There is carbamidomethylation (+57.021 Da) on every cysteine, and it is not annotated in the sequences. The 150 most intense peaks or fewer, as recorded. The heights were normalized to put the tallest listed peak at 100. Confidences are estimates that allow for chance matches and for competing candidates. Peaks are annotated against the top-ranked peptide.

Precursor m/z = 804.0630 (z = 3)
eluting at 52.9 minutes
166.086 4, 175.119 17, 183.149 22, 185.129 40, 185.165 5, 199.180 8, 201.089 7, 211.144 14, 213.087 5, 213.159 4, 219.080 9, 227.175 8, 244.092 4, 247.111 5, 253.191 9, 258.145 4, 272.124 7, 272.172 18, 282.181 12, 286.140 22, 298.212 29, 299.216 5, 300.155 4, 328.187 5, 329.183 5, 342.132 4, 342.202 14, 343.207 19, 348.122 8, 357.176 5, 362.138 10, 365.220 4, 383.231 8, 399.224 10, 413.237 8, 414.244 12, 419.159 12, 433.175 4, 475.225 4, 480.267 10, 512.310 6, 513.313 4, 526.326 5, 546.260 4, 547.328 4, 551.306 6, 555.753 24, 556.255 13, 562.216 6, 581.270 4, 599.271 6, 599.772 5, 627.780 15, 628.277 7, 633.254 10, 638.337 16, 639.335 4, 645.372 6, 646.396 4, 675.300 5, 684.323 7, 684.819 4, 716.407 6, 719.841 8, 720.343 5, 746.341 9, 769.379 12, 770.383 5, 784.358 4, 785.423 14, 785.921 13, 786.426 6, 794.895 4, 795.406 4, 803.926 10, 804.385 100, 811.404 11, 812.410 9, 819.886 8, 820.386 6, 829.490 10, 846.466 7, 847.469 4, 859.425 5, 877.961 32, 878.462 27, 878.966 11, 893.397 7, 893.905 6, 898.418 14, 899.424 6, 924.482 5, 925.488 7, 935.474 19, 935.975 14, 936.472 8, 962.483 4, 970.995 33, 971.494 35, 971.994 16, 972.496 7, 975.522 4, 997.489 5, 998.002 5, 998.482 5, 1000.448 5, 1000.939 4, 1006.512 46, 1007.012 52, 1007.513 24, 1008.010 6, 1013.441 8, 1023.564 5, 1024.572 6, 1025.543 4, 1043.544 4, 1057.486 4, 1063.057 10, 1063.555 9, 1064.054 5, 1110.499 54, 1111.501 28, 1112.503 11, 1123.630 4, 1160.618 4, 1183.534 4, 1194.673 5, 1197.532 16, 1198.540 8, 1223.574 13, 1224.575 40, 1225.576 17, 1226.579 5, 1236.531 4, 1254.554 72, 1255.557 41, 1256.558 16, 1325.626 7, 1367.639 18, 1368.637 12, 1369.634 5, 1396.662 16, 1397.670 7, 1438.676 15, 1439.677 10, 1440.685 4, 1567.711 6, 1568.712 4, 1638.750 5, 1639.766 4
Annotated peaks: {"175.119": "y1", "272.172": "y2", "343.207": "y3", "480.267": "y4", "551.306": "y5", "638.337": "y6", "769.379": "y7", "898.418": "y8", "1013.441": "y9", "1110.499": "y10", "555.753": "y10++", "1197.532": "y11", "599.271": "y11++", "1254.554": "y12", "627.780": "y12++", "1367.639": "y13", "684.323": "y13++", "1438.676": "y14", "719.841": "y14++", "1567.711": "y15", "784.358": "y15++", "1638.750": "y16", "819.886": "y16++", "893.397": "y17++", "1000.448": "y19++", "185.129": "b2", "298.212": "b3", "526.326": "b5", "1043.544": "b10", "1025.543": "b10-H2O", "199.180": "internal IL-CO", "201.089": "internal AE", "213.087": "internal PD", "219.080": "internal M(ox)A", "227.175": "internal IL", "247.111": "internal VM(ox)", "258.145": "internal IGS", "272.124": "internal AEA", "328.187": "internal LDV", "329.183": "internal AIGS", "342.132": "internal PDE", "342.202": "internal ILD", "348.122": "internal M(ox)AE", "362.138": "internal DVM(ox)", "413.237": "internal AILD", "419.159": "internal M(ox)AEA", "433.175": "internal DVM(ox)A", "475.225": "internal LDVM(ox)", "299.216": "b3 isotope", "556.255": "y10++ isotope", "599.772": "y11++ isotope", "628.277": "y12++ isotope", "639.335": "y6 isotope", "684.819": "y13++ isotope", "720.343": "y14++ isotope", "770.383": "y7 isotope", "820.386": "y16++ isotope", "893.905": "y17++ isotope", "899.424": "y8 isotope", "1111.501": "y10 isotope", "1112.503": "y10 2nd isotope", "1198.540": "y11 isotope", "1255.557": "y12 isotope", "1256.558": "y12 2nd isotope", "1368.637": "y13 isotope", "1369.634": "y13 2nd isotope", "1439.677": "y14 isotope", "1440.685": "y14 2nd isotope", "1568.712": "y15 isotope", "1639.766": "y16 isotope"}
Best candidate: LAILDVM(ox)AEAIGSPDEMSAHAPR
Match probability: 99%
Modified residues: oxidation on M7
Share of listed intensity explained: 46%
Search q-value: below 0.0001
From protein: Polyribonucleotide nucleotidyltransferase (pnp, Q0RDT1)
Organism: Frankia alni
Residues the ladder does not order: L1-A2

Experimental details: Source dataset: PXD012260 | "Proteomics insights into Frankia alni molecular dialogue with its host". Organism: Frankia alni ACN14a. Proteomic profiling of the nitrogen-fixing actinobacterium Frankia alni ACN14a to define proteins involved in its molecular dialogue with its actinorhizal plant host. Cleaved with trypsin. Instrument of acquisition: Q Exactive.